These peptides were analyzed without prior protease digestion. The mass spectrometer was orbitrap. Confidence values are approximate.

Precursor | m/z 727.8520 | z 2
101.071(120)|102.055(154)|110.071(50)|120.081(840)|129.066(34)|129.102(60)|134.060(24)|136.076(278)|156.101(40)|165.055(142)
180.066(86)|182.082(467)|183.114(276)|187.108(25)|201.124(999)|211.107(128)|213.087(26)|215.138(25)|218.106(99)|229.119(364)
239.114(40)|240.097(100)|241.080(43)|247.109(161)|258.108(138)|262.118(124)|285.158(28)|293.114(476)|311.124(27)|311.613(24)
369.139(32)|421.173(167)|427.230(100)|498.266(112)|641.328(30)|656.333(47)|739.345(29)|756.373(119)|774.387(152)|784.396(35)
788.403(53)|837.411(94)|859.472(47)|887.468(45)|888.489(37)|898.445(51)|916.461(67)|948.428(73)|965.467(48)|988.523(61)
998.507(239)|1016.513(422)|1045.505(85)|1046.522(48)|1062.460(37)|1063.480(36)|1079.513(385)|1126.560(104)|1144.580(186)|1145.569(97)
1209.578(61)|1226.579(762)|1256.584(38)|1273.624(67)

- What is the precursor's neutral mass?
  Neutral mass: 1453.689 Da; formula: (m/z − 1.00728) × 2.

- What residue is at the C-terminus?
  Residue: tyrosine (Y).

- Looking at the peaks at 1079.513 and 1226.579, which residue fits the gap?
  With a residue mass of 147.068, phenylalanine (F) matches the gap of 147.066.

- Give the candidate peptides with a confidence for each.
  1. EVFNQRLEQEY (confidence 0.99)

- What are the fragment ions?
  101.071 [imm. Q], 102.055 [a1], 120.081 [imm. F], 136.076 [imm. Y], 182.082 [y1], 201.124 [a2], 211.107 [b2-18], 229.119 [b2], 240.097 [int EQ-18], 258.108 [int EQ], 262.118 [int FN], 293.114 [y2-18], 311.124 [y2], 421.173 [y3-18], 756.373 [b6-18], 774.387 [b6], 837.411 [y6], 887.468 [b7], 948.428 [y7-17], 965.467 [y7], 988.523 [a8], 998.507 [b8-18], 1016.513 [b8], 1079.513 [y8], 1126.560 [b9-18], 1144.580 [b9], 1226.579 [y9], 1256.584 [b10-17], 1273.624 [b10]